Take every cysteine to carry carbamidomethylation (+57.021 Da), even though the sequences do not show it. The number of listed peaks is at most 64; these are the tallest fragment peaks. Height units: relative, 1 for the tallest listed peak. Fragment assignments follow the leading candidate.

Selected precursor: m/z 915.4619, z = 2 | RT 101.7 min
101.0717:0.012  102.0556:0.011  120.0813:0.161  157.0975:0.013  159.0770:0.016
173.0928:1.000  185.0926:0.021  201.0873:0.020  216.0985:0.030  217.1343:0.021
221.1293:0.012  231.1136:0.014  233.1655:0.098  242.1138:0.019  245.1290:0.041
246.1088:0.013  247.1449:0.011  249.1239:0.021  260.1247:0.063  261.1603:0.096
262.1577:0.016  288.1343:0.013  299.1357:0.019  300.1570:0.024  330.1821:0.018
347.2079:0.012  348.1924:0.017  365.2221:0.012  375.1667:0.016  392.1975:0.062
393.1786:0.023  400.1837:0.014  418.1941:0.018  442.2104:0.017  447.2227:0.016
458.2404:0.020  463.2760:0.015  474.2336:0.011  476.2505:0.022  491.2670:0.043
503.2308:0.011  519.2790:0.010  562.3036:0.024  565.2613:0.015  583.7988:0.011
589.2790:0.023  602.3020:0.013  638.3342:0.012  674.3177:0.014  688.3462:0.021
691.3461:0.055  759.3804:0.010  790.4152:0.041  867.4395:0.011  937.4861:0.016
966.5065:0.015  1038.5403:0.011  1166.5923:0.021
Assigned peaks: y2 at 173.0928, y3 at 260.1247, y5 at 418.1941, y6 at 565.2613, b2 at 261.1603, b3 at 348.1924, b4 at 476.2505, b7 at 867.4395, b8 at 966.5065, b10 at 1166.5923, y3-H2O at 242.1138, y4-H2O at 299.1357, y5-H2O at 400.1837, b3-H2O at 330.1821, b4-H2O at 458.2404, a2 at 233.1655, SP-CO internal at 157.0975, TG internal at 159.0770, SP internal at 185.0926, AE internal at 201.0873, SQ internal at 216.0985, PF-CO internal at 217.1343, FT-CO internal at 221.1293, FT-H2O internal at 231.1136, PF internal at 245.1290, TGS internal at 246.1088, FV internal at 247.1449, FT internal at 249.1239, VAE internal at 300.1570, PFF internal at 392.1975, FTGS internal at 393.1786, FVAE internal at 447.2227, PFFV internal at 491.2670, PFFVA internal at 562.3036, PFFVAE internal at 691.3461, imm Q at 101.0717, imm E at 102.0556, imm F at 120.0813
Putative peptide: FLSQPFFVAEVFTGSPG, secure
PTMs: none
Theoretical neutral mass: 1828.9036 Da
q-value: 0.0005
Protein match: ATP synthase subunit beta, chloroplastic (atpB, P06284)
Protein positions: 428-444
Species: Marchantia polymorpha
Precursor neutral mass: 1828.909 Da

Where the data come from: The sample comes from Marchantia polymorpha. The digest was prepared with trypsin. Spectra were recorded on Q Exactive using HCD fragmentation.